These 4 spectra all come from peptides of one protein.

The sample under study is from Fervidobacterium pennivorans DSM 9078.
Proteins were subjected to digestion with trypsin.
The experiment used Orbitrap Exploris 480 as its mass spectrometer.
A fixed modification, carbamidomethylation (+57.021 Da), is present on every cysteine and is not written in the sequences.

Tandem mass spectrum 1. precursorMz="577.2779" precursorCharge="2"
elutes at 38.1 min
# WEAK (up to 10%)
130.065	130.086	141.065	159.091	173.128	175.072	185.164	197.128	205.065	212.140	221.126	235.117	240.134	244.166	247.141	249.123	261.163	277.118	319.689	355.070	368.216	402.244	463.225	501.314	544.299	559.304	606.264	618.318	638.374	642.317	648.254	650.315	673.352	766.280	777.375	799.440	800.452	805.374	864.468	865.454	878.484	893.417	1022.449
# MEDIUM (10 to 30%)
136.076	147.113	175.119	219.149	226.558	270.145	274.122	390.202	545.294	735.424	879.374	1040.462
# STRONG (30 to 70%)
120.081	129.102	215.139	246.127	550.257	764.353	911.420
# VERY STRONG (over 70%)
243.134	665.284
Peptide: IEFVDSNSSR [99%]
Peak annotations: 665.284 [y_6] | 243.134 [b_2] | 911.420 [y_8] | 215.139 [a_2] | 120.081 [immonium F] | 550.257 [y_5] | 764.353 [y_7] | 1040.462 [y_9] | 175.119 [y_1] | 390.202 [b_3] | 249.123 [int. EF-CO] | 648.254 [y_6-NH3] | 805.374 [b_7] | 463.225 [y_4] | 175.072 [int. SS] | 1022.449 [y_9-H2O] | 893.417 [y_8-H2O] | 277.118 [int. EF] | 777.375 [a_7]

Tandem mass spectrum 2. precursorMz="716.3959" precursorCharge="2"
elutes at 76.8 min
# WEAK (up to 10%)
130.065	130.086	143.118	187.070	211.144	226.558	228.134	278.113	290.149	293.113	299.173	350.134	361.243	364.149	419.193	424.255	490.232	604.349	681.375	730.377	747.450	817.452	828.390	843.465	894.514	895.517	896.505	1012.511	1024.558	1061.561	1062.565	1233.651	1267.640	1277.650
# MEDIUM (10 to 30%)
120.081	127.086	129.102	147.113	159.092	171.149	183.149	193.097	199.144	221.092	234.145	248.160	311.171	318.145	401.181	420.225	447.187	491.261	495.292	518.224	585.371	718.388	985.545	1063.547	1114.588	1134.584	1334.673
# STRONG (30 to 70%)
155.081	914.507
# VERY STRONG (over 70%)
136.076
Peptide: VVVAGYISYYGLK [99%]
Peak annotations: 136.076 [immonium Y] | 129.102 [y_1-H2O] | 199.144 [b_2] | 147.113 [y_1] | 171.149 [a_2] | 1063.547 [y_9] | 1134.584 [y_10] | 130.086 [y_1-NH3] | 228.134 [int. VAG] | 730.377 [y_6] | 1233.651 [y_11] | 843.465 [y_7]

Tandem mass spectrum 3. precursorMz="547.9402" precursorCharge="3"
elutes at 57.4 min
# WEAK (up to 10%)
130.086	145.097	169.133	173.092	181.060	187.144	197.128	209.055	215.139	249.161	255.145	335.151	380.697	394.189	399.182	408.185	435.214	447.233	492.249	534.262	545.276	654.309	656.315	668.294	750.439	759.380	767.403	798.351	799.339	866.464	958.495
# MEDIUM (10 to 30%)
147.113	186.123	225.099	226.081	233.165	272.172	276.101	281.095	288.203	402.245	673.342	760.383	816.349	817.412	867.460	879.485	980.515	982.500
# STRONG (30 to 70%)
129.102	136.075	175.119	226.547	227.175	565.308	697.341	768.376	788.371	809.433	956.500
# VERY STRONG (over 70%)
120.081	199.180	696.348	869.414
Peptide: QNEEGKFLMYNIR [99%]
Peak annotations: 120.081 [immonium F] | 696.348 [y_5] | 136.075 [immonium Y] | 565.308 [y_4] | 809.433 [y_6] | 956.500 [y_7] | 175.119 [y_1] | 402.245 [y_3] | 816.349 [b_7-NH3] | 226.081 [b_2-NH3] | 288.203 [y_2] | 225.099 [b_2-H2O] | 668.294 [b_6-H2O] | 408.185 [b_7-H2O²⁺]

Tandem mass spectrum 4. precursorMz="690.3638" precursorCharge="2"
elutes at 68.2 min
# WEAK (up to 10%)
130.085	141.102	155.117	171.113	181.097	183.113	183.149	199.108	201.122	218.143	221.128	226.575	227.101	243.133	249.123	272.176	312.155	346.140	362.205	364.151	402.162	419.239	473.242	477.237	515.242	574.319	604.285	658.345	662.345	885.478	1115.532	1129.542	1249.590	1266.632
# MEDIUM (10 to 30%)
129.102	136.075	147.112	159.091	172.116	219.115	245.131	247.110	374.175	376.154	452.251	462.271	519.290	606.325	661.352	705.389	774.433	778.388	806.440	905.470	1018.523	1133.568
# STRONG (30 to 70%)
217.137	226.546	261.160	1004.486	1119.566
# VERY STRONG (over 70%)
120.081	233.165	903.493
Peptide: IFTDPTVSGPFAK [99%]
Peak annotations: 903.493 [y_9] | 233.165 [a_2] | 120.081 [immonium F] | 261.160 [b_2] | 1119.566 [y_11] | 606.325 [y_6] | 1018.523 [y_10] | 452.251 [y_9²⁺] | 519.290 [y_5] | 806.440 [y_8] | 129.102 [y_1-H2O] | 462.271 [y_4] | 147.112 [y_1] | 705.389 [y_7] | 346.140 [int. FTD-H2O] | 1266.632 [y_12] | 249.123 [int. FT] | 199.108 [int. PT] | 201.122 [y_2-NH3] | 364.151 [int. FTD] | 130.085 [y_1-NH3] | 221.128 [int. FT-CO] | 181.097 [int. PT-H2O] | 477.237 [b_4] | 171.113 [int. PT-CO] | 885.478 [y_9-H2O] | 362.205 [b_3] | 1249.590 [y_12-NH3]

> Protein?
Maltose/maltodextrin transport system permease protein (Ferpe_0983, H9UC50).

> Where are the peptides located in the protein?
IEFVDSNSSR (224-233), QNEEGKFLMYNIR (238-250), VVVAGYISYYGLK (298-310), IFTDPTVSGPFAK (315-327).

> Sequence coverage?
A total of 49 of 568 residues (9%).